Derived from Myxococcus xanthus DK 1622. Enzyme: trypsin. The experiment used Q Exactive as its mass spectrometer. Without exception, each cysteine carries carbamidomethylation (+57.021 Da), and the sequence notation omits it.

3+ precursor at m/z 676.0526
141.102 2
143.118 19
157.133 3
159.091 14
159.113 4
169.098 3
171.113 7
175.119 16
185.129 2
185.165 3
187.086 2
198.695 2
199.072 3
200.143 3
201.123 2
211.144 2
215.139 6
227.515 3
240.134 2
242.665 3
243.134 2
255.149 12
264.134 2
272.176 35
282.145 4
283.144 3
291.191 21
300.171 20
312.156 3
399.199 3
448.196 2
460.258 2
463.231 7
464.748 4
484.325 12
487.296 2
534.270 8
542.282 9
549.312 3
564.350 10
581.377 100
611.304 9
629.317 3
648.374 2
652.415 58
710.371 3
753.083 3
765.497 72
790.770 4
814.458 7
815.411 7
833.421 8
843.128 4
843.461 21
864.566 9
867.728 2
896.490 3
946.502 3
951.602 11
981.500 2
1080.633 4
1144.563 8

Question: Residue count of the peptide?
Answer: It has 18 residues.

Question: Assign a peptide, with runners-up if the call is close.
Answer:
1. WLYAPTTLESVIAPPLVR (prob. 99%)

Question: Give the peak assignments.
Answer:
m/z 141.102: AP-28 internal
m/z 157.133: IA-28 internal
m/z 159.091: imm. W
m/z 169.098: AP internal
m/z 175.119: y1
m/z 185.129: IA internal
m/z 211.144: PL internal
m/z 215.139: TL internal
m/z 242.665: y4^2
m/z 243.134: LE internal
m/z 272.176: a2
m/z 291.191: y5^2
m/z 300.171: b2
m/z 463.231: b3
m/z 484.325: y4
m/z 534.270: b4
m/z 542.282: PTTLE internal
m/z 564.350: y5-17
m/z 581.377: y5
m/z 629.317: PTTLES internal
m/z 652.415: y6
m/z 765.497: y7
m/z 815.411: b7-18
m/z 833.421: b7
m/z 864.566: y8
m/z 946.502: b8
m/z 951.602: y9
m/z 1080.633: y10
m/z 1144.563: b10-18

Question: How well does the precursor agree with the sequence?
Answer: That is an error of +3.0 ppm, since the calculated m/z is 676.0506.